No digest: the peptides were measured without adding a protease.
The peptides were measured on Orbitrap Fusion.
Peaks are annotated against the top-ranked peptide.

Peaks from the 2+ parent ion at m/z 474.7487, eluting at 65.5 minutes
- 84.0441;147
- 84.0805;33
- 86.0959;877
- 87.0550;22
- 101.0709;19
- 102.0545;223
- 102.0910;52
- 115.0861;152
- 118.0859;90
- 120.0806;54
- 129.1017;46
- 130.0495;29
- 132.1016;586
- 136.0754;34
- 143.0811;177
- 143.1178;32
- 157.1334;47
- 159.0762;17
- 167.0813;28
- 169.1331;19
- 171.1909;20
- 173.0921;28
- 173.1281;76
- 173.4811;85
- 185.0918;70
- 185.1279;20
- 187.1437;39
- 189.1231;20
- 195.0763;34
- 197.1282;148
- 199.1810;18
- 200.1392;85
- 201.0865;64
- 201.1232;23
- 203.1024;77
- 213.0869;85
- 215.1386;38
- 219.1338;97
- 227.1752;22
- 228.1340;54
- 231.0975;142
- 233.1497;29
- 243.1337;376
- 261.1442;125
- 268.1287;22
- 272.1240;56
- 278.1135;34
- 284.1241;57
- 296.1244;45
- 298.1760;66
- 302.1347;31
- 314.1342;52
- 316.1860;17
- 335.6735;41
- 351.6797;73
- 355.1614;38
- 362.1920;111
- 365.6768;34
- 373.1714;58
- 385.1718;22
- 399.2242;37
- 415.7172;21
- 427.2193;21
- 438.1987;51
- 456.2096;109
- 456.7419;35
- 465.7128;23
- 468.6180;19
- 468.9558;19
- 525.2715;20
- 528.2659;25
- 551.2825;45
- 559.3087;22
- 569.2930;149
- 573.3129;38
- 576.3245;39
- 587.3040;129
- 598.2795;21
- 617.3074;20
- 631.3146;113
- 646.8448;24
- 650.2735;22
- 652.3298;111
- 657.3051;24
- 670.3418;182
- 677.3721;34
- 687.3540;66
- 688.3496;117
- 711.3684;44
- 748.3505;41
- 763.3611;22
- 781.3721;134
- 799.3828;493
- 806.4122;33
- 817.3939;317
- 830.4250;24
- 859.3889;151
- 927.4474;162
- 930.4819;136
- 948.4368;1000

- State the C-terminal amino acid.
  Leucine or isoleucine, written L/I.

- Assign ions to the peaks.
    84.0441 imm. E-H2O
  86.0959 imm. L/I
  102.0545 imm. E
  115.0861 a2
  132.1016 y1
  143.0811 b2
  173.0921 internal AE-CO
  185.0918 internal TT-H2O
  187.1437 internal TL-CO
  197.1282 internal TL-H2O
  201.0865 internal AE
  203.1024 internal TT
  213.0869 internal ET-H2O
  215.1386 internal TL
  231.0975 internal ET
  243.1337 y2-H2O
  261.1442 y2
  272.1240 b3
  284.1241 internal AET-H2O
  298.1760 internal TTL-H2O
  302.1347 internal AET
  316.1860 internal TTL
  355.1614 b4-H2O
  362.1920 y3
  373.1714 b4
  456.2096 b5-H2O
  559.3087 a6
  569.2930 b6-H2O
  576.3245 y5
  587.3040 b6
  670.3418 b7-H2O
  677.3721 y6
  688.3496 b7
  799.3828 b8-H2O
  806.4122 y7
  817.3939 b8

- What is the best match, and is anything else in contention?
  AAETTLTEL (confidence 99%)

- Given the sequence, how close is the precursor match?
  Theoretical m/z = 474.7478, thus error = +1.8 ppm.